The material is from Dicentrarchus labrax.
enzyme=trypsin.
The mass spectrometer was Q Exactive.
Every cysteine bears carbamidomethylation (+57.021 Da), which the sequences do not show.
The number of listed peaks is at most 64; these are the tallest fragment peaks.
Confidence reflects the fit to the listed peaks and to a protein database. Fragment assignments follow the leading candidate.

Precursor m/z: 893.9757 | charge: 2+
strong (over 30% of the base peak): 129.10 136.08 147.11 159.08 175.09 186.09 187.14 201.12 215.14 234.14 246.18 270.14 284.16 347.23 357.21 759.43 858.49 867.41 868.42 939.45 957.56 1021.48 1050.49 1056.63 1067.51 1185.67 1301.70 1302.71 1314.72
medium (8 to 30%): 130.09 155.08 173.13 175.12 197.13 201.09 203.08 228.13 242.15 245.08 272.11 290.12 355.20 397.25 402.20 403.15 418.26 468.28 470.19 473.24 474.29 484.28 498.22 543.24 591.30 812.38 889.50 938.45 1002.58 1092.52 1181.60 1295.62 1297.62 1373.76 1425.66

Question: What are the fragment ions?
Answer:
129.10 y1-H2O
130.09 y1-NH3
147.11 y1
246.18 y2
270.14 b3-H2O
357.21 y3-H2O
402.20 b4
473.24 b5
474.29 y4
759.43 y7
812.38 b8-H2O
858.49 y8
957.56 y9
1056.63 y10
1185.67 y11
1314.72 y12

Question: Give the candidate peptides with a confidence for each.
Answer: SSINAEEVVVGDLVEVK
How sure: 99%

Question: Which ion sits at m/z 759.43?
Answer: m/z: 759.43 | Ion: y7 | Description: the last 7 residues (GDLVEVK), charge 1+

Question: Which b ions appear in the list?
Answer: b4 and b5.

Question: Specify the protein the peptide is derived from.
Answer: Sodium/potassium-transporting ATPase subunit alpha (A0A0H4TQM0), residues 183 to 199 (not unique: other genes encoding it, 1).